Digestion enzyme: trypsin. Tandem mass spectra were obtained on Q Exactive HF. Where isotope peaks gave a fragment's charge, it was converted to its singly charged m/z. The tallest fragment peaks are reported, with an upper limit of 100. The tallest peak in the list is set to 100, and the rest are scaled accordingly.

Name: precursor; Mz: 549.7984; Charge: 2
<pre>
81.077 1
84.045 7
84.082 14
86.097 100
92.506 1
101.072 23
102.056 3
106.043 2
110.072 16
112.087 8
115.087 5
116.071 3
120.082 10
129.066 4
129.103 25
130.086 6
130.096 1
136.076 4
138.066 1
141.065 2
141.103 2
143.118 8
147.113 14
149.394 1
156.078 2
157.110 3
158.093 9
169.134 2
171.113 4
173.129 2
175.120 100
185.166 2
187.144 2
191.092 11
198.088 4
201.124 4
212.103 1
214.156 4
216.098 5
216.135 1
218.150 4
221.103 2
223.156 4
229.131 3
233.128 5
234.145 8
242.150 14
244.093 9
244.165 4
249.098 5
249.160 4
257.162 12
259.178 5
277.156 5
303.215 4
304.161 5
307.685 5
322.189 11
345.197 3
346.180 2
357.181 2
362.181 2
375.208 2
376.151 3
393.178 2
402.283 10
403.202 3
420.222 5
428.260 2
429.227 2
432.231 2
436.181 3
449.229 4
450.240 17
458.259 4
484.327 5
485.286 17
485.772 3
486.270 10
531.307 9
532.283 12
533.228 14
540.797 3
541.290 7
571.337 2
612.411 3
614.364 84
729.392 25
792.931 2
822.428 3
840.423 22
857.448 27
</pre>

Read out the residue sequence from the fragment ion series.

The 2+ precursor ion, m/z 549.7984, has neutral mass 1097.582 Da.

From the C-terminus, the y series, with water plus one proton (19.018) as its origin:
y1 175.120: +156.102 = R
y2 303.215: +128.095 = K
y3 402.283: +99.068 = V
y5 614.364: +212.081 = maybe D + P; order not shown
y6 729.392: +115.028 = D
y7 857.448: +128.056 = Q
The whole peptide (MH+) lies 241.14 above the last y ion, matching maybe L/I + Q; order not shown

b series | from N-terminus | start H+ (1.007):
b ion 129.066: +128.059 = maybe Q, or A + G; order not shown
b ion 242.150: +113.084 = L/I

The steps fix [gap 128.059]LQD[gap 212.081]VKR, where a mass stands for residues that they leave open. L is written for L/I.

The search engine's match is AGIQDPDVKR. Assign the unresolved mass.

AG weighs 128.059, for the gap of 128.059.
PD weighs 212.080, for the gap of 212.081.
The peptide's calculated mass is 1097.583 Da.

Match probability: 99%
Marked peaks: 175.120 y1, 303.215 y2, 402.283 y3, 614.364 y5, 307.685 y5 2+, 729.392 y6, 857.448 y7, 429.227 y7 2+, 485.772 y8 2+, 129.066 b2, 242.150 b3, 157.110 y1-H2O, 158.093 y1-NH3, 840.423 y7-NH3, 420.222 y7-H2O 2+, 101.072 a2, 214.156 a3, 540.797 precursor-H2O 2+, 541.290 precursor-NH3 2+, 143.118 int GI-CO, 171.113 int GI, 216.098 int QD-CO, 244.093 int QD, 84.045 imm. Q-NH3, 84.082 imm. K-NH3, 86.097 imm. L/I, 112.087 imm. R-NH3